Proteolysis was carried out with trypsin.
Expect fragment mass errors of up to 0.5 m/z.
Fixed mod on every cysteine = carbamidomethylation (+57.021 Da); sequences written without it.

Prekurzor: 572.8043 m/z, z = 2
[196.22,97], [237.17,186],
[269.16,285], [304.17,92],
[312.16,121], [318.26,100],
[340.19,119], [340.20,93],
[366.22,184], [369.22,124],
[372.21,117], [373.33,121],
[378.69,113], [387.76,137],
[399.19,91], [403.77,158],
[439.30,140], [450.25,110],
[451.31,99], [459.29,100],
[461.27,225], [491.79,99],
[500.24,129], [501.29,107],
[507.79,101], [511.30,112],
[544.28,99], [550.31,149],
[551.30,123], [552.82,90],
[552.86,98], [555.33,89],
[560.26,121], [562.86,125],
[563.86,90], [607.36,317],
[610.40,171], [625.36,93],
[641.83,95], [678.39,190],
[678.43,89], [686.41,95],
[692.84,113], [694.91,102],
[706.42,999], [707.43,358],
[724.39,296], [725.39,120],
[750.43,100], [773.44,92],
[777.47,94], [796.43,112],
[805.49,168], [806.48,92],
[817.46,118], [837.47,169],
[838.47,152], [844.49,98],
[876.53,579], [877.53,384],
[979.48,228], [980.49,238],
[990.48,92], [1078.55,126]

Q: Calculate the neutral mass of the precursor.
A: 1143.594 Da [(m/z − 1.00728) × 2].

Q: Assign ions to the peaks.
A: 269.16: y2, 340.19: y3, 366.22: b3, 439.30: y4, 461.27: b4-18, 607.36: b5, 706.42: b6, 707.43: b6+i, 805.49: b7, 806.48: b7+i, 876.53: b8, 877.53: b8+i

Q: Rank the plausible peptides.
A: {"LHDIQVVAYS": 0.98}

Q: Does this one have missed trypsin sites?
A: No missed cleavages.

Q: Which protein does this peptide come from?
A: NADPH-dependent aldose reductase GRE3 (GRE3, P38715), residues 210 to 219.